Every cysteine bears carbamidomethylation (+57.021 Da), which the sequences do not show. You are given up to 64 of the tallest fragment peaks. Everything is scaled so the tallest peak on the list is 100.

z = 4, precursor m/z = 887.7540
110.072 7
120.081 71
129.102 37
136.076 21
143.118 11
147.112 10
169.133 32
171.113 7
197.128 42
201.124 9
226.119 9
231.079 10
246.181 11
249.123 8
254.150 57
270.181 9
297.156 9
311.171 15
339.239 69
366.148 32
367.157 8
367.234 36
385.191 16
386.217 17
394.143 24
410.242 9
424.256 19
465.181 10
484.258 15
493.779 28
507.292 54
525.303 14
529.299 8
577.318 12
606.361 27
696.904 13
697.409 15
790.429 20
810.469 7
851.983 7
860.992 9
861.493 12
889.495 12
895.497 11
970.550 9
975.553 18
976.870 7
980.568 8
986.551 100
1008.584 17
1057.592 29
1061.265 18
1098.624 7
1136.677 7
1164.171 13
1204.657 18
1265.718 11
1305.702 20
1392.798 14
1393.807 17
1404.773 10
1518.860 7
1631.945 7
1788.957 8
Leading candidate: [Delta:H(2)C(2)]-IGGIGTVPVGRVETGVLKPGMVVTFAPVNVTTEVK (90%)
PTMs: an acetaldehyde adduct on the N-terminus; Precursor mass error: +0.6 ppm; Cleavages seen: 19 of 34
Assigned peaks:
110.072 7 ?
120.081 71 imm(F)
129.102 37 y1-18
136.076 21 ?
143.118 11 GI-28 internal
147.112 10 y1
169.133 32 a2
171.113 7 GI internal
197.128 42 b2
201.124 9 TV internal
226.119 9 ?
231.079 10 ?
246.181 11 y2
249.123 8 TF internal
254.150 57 b3
270.181 9 GVL internal
297.156 9 ?
311.171 15 PVN internal
339.239 69 a4
366.148 32 ?
367.157 8 ?
367.234 36 b4
385.191 16 PGMV internal
386.217 17 ?
394.143 24 ?
410.242 9 PVNV internal
424.256 19 b5
465.181 10 ?
484.258 15 PGMVV internal
493.779 28 y9^2+
507.292 54 b6-18
525.303 14 b6
529.299 8 y10^2+
577.318 12 y5
606.361 27 b7-18
696.904 13 ?
697.409 15 ?
790.429 20 y7
810.469 7 ?
851.983 7 ?
860.992 9 ?
861.493 12 ?
889.495 12 y8
895.497 11 ?
970.550 9 ?
975.553 18 y28^3+
976.870 7 ?
980.568 8 ?
986.551 100 y9
1008.584 17 ?
1057.592 29 y10
1061.265 18 y31^3+
1098.624 7 ?
1136.677 7 ?
1164.171 13 b24-17^2+
1204.657 18 y11
1265.718 11 ?
1305.702 20 y12
1392.798 14 ?
1393.807 17 ?
1404.773 10 y13
1518.860 7 b16
1631.945 7 b17
1788.957 8 y17

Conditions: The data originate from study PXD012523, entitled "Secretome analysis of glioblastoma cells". The sample material stems from Homo sapiens. Experimental condition: strain: LN308 glioblastoma cell line; material: conditioned medium (secretome); medium: serum-free DMEM; extract: ethanol-precipitated proteins, tryptic digest. Digest: trypsin. These are HCD spectra acquired on Q Exactive.